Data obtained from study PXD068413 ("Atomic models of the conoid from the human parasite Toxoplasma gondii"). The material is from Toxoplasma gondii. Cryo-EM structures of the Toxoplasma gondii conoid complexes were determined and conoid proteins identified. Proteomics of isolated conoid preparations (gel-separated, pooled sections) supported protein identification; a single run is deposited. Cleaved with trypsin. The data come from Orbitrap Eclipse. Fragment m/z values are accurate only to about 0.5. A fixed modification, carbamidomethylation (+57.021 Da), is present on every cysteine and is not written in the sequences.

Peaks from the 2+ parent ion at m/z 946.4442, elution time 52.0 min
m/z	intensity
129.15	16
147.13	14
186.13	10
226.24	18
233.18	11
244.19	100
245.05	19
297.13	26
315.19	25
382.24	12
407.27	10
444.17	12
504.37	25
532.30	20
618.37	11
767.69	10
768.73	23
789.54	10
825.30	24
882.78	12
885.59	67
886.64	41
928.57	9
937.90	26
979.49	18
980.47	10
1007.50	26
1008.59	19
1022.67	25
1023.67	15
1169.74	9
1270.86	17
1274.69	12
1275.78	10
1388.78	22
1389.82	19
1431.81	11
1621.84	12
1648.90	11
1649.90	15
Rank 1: EGQFCTFHPAVNPYPK
Conf.: 99%
Mods: only the fixed ones | Chemical formula: C87H122N22O24S | Precursor error: +0.8 ppm | Intensity explained: 72% | Backbone bonds with an ion: 10 of 15 | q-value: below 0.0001 | Protein match: Uncharacterized protein (TGME49_225020, S8G5Q1) | Residues: 566-581 | Protein's organism: Toxoplasma gondii | Precursor neutral mass: 1890.874 Da
Fragment ions: 129.15 y1-H2O, 147.13 y1, 226.24 y2-H2O, 244.19 y2, 297.13 b3-H2O, 315.19 b3, 407.27 y3, 444.17 b4-H2O, 504.37 y4, 618.37 y5, 789.54 y13^2, 885.59 y8, 886.64 y8 iso1, 979.49 a8, 1007.50 b8, 1008.59 b8 iso1, 1022.67 y9, 1023.67 y9 iso1, 1169.74 y10, 1270.86 y11, 1274.69 b11, 1275.78 b11 iso1, 1388.78 b12, 1389.82 b12 iso1, 1648.90 b14